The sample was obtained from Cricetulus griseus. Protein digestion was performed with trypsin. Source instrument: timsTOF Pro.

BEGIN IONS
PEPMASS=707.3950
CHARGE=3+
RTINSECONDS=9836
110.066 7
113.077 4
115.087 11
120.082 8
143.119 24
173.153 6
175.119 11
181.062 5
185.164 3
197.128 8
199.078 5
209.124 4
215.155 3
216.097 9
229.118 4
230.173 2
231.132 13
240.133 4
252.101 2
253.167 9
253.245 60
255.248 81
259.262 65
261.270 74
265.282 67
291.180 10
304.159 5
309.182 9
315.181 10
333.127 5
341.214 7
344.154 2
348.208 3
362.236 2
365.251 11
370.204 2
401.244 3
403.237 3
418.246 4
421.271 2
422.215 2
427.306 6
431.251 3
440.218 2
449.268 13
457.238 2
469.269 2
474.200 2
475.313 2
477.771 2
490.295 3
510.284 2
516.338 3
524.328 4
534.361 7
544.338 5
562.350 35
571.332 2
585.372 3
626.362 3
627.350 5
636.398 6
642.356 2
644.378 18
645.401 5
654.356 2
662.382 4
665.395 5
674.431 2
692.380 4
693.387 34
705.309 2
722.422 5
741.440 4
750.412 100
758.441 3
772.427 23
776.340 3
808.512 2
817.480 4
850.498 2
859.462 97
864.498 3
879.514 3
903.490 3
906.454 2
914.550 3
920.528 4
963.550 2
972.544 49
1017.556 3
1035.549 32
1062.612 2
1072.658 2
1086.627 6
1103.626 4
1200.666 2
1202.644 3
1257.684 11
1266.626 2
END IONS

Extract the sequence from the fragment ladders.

Converting the precursor at m/z 707.3950 (3+) to neutral mass gives 2119.163 Da.

y ions in order from the C-terminus, measured from water plus a proton (19.018):
y1 175.119: +156.101 = R
y2 304.159: +129.040 = E
y3 403.237: +99.078 = V
y5 644.378: +241.141 = tentatively L/I + Q, order unknown
y6 772.427: +128.049 = Q
y7 859.462: +87.035 = S
y8 972.544: +113.082 = L/I
y10 1200.666: +228.122 = tentatively D + L/I, or E + V, order unknown
y11 1257.684: +57.018 = G
From the last y ion up to MH+: 862.49 = an unresolved gap

The b series is read from the N-terminus and starts from a proton (1.007):
b1 362.236: +361.229 = G with the terminal +304.21
b2 449.268: +87.032 = S
b3 562.350: +113.082 = L/I
b4 693.387: +131.037 = M
b5 750.412: +57.025 = G
b7 920.528: +170.116 = tentatively A + V, or G + L/I, order unknown
b8 1035.549: +115.021 = D

Given the precursor mass, the b ion at 750.412 and the y ion at 1257.684 break bonds that are 113.08 apart: L/I
Given the precursor mass, the b ion at 1035.549 and the y ion at 972.544 break bonds that are 113.08 apart: L/I

What the steps support is (tmtpro)-GSLMGLGDLLSQ[gap 241.141]VER; they leave the rest open. Read L as L or I.

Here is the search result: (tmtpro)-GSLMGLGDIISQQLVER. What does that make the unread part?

Gap 241.141 -> QL (241.143)
The whole peptide comes to 2119.163 Da, against 2119.163 measured.

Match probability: 0.99
Fragment matches:
m/z 175.119: y1
m/z 304.159: y2
m/z 403.237: y3
m/z 644.378: y5
m/z 772.427: y6
m/z 859.462: y7
m/z 972.544: y8
m/z 1200.666: y10
m/z 1257.684: y11
m/z 362.236: b1
m/z 449.268: b2
m/z 562.350: b3
m/z 693.387: b4
m/z 750.412: b5
m/z 920.528: b7
m/z 1035.549: b8
m/z 626.362: y5-H2O
m/z 627.350: y5-NH3
m/z 477.771: y8-H2O 2+
m/z 431.251: b2-H2O
m/z 544.338: b3-H2O
m/z 1017.556: b8-H2O
m/z 421.271: a2
m/z 534.361: a3
m/z 665.395: a4
m/z 722.422: a5
m/z 216.097: internal SQ
m/z 229.118: internal DI
m/z 344.154: internal SQQ
m/z 457.238: internal ISQQ